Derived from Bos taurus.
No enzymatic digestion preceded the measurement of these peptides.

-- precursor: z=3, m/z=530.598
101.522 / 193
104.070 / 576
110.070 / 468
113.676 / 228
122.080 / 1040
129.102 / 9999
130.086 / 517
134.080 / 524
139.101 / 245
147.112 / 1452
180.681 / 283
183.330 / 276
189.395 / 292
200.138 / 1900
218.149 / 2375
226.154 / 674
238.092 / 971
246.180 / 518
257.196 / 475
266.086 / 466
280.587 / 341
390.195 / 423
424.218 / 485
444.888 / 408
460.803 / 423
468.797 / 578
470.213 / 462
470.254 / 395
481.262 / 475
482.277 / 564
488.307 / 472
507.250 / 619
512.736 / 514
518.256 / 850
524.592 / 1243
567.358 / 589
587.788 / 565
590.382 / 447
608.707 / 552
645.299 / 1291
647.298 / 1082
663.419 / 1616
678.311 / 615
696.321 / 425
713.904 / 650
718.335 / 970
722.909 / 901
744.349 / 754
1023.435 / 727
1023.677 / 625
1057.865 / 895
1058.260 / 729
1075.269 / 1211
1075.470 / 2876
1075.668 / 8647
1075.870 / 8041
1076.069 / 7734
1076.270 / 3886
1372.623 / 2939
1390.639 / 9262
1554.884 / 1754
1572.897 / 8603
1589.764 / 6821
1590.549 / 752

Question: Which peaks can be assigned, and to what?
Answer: 129.10 y1-H2O | 130.09 y1-NH3 | 147.11 y1 | 200.14 b2 | 218.15 y2 | 390.20 y4 | 518.26 y6 | 524.59 precursor-H2O^3 | 587.79 y12^2 | 645.30 y13^2 | 647.30 y7 | 678.31 b14-NH3^2 | 718.34 y8 | 744.35 b7 | 1372.62 b14 | 1390.64 y14 | 1589.76 precursor

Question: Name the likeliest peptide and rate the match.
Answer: AKTDQAEKAEGAGDAK [0.99]